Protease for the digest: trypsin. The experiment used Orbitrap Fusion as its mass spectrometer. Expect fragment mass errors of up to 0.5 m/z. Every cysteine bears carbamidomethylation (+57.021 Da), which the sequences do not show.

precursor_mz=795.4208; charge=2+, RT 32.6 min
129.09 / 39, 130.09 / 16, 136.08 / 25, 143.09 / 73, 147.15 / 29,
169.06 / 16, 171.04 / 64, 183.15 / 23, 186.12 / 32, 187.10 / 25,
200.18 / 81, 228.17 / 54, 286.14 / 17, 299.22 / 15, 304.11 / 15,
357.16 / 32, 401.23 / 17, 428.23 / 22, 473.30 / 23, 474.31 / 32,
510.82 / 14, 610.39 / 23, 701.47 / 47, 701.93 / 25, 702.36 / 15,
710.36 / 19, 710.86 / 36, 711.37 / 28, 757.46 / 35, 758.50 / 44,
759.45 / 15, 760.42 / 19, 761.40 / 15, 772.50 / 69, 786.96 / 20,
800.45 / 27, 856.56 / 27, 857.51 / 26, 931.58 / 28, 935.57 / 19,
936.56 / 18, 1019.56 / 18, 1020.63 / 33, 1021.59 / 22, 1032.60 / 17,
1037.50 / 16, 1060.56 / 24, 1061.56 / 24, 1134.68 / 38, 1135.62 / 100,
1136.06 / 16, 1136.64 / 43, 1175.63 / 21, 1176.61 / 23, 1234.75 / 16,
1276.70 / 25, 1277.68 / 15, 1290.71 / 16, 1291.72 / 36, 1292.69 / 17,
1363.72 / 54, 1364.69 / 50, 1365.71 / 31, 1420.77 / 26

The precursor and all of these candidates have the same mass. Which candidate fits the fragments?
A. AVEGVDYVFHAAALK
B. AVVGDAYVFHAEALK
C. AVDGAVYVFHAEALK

A

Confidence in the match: 99%
Identified fragments: 129.09: y1-H2O+, 136.08: immonium Y, 143.09: a2+, 147.15: y1+, 171.04: b2+, 357.16: b4+, 428.23: a5+, 473.30: y5+, 610.39: y6+, 710.86: y13++, 757.46: y7+, 856.56: y8+, 1019.56: y9+, 1134.68: y10+, 1290.71: y12+